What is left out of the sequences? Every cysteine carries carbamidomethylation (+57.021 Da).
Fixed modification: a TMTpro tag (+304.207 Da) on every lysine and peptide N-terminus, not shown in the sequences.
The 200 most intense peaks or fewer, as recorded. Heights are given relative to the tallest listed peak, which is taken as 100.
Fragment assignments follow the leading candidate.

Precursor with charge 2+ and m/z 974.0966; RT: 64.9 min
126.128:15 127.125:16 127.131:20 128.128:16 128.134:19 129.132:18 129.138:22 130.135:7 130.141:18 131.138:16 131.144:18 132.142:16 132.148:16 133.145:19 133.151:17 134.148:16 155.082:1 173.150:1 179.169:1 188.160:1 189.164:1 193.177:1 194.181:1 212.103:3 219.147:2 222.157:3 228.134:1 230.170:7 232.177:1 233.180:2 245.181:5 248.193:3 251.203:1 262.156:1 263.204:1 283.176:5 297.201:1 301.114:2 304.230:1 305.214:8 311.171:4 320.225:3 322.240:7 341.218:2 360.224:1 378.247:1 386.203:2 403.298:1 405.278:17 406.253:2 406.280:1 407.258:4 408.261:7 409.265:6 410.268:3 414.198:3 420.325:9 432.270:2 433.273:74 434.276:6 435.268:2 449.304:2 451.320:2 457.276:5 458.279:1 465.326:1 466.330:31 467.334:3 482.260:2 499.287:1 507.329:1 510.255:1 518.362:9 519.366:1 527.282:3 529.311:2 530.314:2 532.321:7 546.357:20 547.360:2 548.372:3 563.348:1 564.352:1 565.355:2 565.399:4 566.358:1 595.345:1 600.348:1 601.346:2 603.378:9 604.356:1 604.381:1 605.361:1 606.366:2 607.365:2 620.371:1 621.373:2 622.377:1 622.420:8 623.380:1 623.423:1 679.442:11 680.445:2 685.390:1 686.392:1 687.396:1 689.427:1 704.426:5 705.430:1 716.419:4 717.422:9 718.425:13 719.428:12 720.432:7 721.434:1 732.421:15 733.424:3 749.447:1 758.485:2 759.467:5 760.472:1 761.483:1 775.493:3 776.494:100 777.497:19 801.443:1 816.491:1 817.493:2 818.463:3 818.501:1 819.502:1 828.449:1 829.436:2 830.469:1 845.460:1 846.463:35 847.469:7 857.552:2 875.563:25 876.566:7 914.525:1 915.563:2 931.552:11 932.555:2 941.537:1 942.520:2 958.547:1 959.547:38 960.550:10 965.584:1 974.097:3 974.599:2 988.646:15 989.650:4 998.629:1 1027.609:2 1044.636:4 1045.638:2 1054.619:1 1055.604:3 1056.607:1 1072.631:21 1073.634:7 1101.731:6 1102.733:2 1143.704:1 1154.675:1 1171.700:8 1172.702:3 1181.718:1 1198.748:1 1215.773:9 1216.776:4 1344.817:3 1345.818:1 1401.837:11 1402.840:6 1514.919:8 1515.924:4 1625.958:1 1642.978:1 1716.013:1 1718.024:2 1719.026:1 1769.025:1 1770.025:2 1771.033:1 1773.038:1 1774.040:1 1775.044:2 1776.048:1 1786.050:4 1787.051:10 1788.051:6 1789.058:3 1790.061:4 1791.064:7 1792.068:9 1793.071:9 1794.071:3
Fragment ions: 126.128 reporter ion; 127.125 reporter ion; 127.131 reporter ion; 128.128 reporter ion; 128.134 reporter ion; 129.132 reporter ion; 129.138 reporter ion; 130.135 reporter ion; 130.141 reporter ion; 131.138 reporter ion; 131.144 reporter ion; 132.142 reporter ion; 132.148 reporter ion; 133.145 reporter ion; 133.151 reporter ion; 134.148 reporter ion; 228.134 NL internal; 305.214 intact tag; 341.218 NLL internal; 451.320 y1; 605.361 a3; 679.442 y3; 680.445 y3 M+1; 732.421 b4; 733.424 b4 M+1; 758.485 y4-H2O; 759.467 y4-NH3; 760.472 y4-NH3 M+1; 776.494 y4; 777.497 y4 M+1; 829.436 b5-NH3; 846.463 b5; 847.469 b5 M+1; 857.552 y5-H2O; 875.563 y5; 876.566 y5 M+1; 941.537 b6-H2O; 942.520 b6-NH3; 959.547 b6; 960.550 b6 M+1; 965.584 parent-NH3^2; 974.097 parent^2; 974.599 parent^2 M+1; 988.646 y6; 989.650 y6 M+1; 1054.619 b7-H2O; 1055.604 b7-NH3; 1056.607 b7-NH3 M+1; 1072.631 b7; 1073.634 b7 M+1; 1101.731 y7; 1102.733 y7 M+1; 1154.675 b8-NH3; 1171.700 b8; 1172.702 b8 M+1; 1198.748 y8-NH3; 1215.773 y8; 1216.776 y8 M+1
Best candidate: GRDVNLLVPLDK
Confidence: likely, 80%
Not ruled out: QIGENLIVPGGIK via the M+1 peak - unlikely, 20%
Precursor neutral mass: 1946.179 Da

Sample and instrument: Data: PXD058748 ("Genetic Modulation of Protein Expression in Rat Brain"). Sample: Rattus norvegicus. The sample: material: whole brain. Digestion enzyme: trypsin. Mass spectrometer Orbitrap Fusion, fragmentation HCD.